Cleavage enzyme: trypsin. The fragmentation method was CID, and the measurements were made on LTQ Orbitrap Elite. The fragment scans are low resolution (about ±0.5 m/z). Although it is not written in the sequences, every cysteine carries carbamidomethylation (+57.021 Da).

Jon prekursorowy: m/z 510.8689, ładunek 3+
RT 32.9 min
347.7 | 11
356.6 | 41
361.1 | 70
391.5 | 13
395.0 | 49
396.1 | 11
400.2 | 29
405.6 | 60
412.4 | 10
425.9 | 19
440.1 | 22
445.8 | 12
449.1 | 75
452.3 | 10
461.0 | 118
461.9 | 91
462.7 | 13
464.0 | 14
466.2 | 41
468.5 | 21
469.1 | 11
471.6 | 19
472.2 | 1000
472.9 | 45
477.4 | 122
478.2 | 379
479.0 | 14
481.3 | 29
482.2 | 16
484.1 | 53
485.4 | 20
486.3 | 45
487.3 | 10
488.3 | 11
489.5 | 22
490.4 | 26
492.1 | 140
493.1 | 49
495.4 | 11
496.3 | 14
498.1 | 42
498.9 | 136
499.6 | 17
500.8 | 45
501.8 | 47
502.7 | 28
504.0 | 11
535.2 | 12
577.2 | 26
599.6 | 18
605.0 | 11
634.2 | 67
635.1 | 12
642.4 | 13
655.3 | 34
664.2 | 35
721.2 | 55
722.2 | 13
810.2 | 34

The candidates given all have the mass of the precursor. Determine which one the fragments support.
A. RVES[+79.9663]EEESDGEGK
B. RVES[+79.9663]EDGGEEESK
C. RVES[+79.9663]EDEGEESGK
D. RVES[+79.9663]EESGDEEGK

RVES[+79.9663]EESGDEEGK, candidate D. Ion matches (b and y): 8 for A, 3 for B, 5 for C and 14 for D.

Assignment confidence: confident, 99%
Peak assignments:
356.6  b6-H3PO4^2+
361.1  y7^2+
400.2  b7-H3PO4^2+
405.6  b6^2+
449.1  b7^2+
477.4  b8^2+
478.2  parent-H3PO4^3+
486.3  b9-H3PO4^2+
577.2  y5
634.2  y6
635.1  y6 13C
721.2  y7
722.2  y7 13C
810.2  b6